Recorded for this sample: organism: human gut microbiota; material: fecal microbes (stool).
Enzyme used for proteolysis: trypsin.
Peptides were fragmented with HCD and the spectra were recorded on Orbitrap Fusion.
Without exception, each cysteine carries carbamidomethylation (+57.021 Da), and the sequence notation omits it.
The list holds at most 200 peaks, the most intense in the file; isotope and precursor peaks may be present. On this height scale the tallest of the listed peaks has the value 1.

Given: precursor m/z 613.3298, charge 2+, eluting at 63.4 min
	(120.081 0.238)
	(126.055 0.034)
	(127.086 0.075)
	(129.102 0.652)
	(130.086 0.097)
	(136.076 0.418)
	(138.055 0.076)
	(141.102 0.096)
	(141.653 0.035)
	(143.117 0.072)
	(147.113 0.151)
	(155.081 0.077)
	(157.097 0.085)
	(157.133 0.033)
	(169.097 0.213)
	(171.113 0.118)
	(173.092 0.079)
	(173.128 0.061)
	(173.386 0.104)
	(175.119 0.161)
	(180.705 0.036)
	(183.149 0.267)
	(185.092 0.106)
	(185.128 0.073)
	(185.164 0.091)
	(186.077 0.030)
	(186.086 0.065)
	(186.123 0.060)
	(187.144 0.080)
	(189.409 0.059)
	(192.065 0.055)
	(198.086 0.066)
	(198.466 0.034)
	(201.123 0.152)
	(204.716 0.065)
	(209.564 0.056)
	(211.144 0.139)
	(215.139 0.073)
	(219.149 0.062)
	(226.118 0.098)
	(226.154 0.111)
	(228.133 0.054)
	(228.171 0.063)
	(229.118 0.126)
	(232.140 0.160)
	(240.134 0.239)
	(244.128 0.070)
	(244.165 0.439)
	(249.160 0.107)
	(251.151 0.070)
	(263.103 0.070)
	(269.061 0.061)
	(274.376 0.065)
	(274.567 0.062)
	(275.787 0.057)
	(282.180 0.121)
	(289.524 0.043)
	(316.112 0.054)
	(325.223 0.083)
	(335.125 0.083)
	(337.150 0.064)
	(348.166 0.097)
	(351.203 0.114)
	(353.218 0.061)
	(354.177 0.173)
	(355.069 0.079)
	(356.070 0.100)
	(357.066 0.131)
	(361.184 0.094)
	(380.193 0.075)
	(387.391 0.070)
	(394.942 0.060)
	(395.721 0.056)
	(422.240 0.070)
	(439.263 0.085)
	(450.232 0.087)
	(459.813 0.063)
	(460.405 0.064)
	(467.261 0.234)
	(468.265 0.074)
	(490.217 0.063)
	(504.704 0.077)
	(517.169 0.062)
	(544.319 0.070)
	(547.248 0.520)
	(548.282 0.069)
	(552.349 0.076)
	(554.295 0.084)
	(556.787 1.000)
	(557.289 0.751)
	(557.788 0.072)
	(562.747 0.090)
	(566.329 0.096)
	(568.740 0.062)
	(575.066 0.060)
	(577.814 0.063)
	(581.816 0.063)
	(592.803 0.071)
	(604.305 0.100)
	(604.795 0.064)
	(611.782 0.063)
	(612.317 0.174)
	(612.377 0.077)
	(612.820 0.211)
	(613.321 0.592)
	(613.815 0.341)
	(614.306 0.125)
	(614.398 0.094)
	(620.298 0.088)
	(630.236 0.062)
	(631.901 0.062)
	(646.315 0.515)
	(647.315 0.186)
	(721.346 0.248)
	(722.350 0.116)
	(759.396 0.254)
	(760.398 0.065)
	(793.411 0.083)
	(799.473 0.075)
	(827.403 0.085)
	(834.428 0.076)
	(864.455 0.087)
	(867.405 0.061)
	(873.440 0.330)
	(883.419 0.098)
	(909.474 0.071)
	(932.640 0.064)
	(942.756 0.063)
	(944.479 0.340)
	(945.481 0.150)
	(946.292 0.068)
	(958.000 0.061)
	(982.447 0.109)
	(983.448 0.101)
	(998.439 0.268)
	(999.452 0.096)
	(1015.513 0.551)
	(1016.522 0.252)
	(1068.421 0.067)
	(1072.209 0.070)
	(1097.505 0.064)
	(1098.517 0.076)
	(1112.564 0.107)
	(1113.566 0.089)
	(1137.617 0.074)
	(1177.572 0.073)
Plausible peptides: {"IPAANLVGEEGR": "99%"}
Modifications: none | Precursor error: -1.0 ppm | Intensity explained: 38% | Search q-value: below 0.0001 | Residues the ladder does not order: G8-E9
Assigned peaks: 175.119 -> y1 | 183.149 -> a2 | 211.144 -> b2 | 232.140 -> y2 | 240.134 -> internal PAA | 282.180 -> b3 | 316.112 -> internal GEE | 325.223 -> a4 | 353.218 -> b4 | 354.177 -> internal PAAN | 361.184 -> y3 | 439.263 -> a5 | 450.232 -> b5-NH3 | 467.261 -> b5 | 468.265 -> b5+i | 547.248 -> y5 | 556.787 -> y11²⁺ | 557.289 -> y11²⁺+i | 557.788 -> y11²⁺+2i | 566.329 -> internal PAANLV | 646.315 -> y6 | 647.315 -> y6+i | 759.396 -> y7 | 760.398 -> y7+i | 873.440 -> y8 | 944.479 -> y9 | 945.481 -> y9+i | 1015.513 -> y10 | 1016.522 -> y10+i | 1112.564 -> y11 | 1113.566 -> y11+i